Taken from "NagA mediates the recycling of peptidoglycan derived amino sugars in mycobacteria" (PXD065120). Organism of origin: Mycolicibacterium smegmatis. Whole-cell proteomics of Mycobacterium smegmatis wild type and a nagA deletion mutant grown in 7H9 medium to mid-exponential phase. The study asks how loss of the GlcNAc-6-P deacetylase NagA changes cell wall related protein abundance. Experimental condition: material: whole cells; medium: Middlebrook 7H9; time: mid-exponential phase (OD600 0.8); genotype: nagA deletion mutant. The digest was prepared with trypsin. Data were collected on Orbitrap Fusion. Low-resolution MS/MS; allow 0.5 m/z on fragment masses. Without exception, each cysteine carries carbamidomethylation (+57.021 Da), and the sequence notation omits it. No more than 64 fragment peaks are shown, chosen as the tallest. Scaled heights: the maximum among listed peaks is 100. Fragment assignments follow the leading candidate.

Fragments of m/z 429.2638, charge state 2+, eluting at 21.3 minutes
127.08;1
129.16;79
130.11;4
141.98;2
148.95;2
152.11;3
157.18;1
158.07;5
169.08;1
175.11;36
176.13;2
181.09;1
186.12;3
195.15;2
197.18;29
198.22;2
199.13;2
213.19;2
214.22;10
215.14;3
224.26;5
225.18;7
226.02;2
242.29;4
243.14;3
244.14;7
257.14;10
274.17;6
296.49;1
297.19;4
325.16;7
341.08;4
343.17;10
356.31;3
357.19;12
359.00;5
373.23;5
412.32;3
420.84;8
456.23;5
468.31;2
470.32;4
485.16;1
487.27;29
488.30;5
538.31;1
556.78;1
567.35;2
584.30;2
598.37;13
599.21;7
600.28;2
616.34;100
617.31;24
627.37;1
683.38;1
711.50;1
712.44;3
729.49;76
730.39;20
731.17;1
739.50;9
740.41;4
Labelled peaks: 158.07 y1-17; 175.11 y1; 214.22 a2; 224.26 b2-18; 225.18 b2-17; 242.29 b2; 244.14 y4^2; 257.14 y2-17; 274.17 y2; 343.17 a3; 373.23 y3; 470.32 y4-17; 487.27 y4; 488.30 y4 M+1; 584.30 b5; 598.37 y5-18; 616.34 y5; 617.31 y5 M+1; 683.38 b6; 712.44 y6-17; 729.49 y6; 730.39 y6 M+1
Match: KIENVVR [confident]
Modified residues: none
Theoretical neutral mass: 856.5131 Da
Precursor mass error: -0.0 ppm
Share of listed intensity explained: 63%
Bonds covered: 6 of 6
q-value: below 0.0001
Protein match: Proline--tRNA ligase (proS, A0QVM0)
Neutral mass: 856.513 Da
Residues the ladder does not order: none